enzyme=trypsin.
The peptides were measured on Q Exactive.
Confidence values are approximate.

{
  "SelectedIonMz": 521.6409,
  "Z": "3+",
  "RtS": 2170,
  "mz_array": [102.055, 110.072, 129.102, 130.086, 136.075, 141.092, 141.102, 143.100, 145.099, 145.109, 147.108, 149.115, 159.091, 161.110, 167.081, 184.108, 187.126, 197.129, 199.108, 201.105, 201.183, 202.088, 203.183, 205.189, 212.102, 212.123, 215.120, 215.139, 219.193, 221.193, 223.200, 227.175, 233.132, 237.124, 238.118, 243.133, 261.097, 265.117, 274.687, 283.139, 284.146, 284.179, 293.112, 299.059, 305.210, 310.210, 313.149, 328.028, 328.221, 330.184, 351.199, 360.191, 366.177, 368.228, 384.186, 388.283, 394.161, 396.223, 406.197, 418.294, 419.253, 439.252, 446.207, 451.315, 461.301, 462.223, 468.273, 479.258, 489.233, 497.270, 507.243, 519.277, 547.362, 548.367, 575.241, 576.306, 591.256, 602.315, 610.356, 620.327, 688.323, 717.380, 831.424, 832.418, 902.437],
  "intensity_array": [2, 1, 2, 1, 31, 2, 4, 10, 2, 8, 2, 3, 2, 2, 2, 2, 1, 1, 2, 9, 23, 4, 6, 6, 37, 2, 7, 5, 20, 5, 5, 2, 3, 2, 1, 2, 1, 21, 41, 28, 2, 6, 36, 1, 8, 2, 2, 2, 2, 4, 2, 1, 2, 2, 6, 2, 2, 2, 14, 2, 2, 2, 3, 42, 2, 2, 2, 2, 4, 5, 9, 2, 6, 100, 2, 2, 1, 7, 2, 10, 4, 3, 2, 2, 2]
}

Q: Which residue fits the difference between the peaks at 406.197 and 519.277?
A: The match is leucine or isoleucine (L/I): gap 113.080, residue mass 113.084.

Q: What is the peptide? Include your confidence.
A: YEILTPNAIPK[+304.2054] - confident

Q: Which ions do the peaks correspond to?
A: imm E = 102.055; imm Y = 136.075; int(PN-CO) = 184.108; int(LT-H2O) = 197.129; int(TP) = 199.108; int(PN) = 212.102; int(LT) = 215.139; int(IL) = 227.175; int(EI) = 243.133; a2 = 265.117; y2^2 = 274.687; int(PNA) = 283.139; b2 = 293.112; cleaved tag = 305.210; int(ILT-H2O) = 310.210; int(TPN) = 313.149; int(ILT) = 328.221; int(TPNA) = 384.186; int(PNAI) = 396.223; b3 = 406.197; y1 = 451.315; b4 = 519.277; y2 = 548.367; b5-H2O = 602.315; b5 = 620.327; b6 = 717.380; b7 = 831.424

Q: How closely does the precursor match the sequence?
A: The expected m/z is 521.6414, making the error -0.9 ppm.

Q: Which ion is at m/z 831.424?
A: m/z 831.424 is b7: the first 7 residues (YEILTPN), charge 1+.

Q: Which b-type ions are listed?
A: b2, b3, b4, b5, b6 and b7.

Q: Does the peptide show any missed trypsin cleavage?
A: Zero missed sites.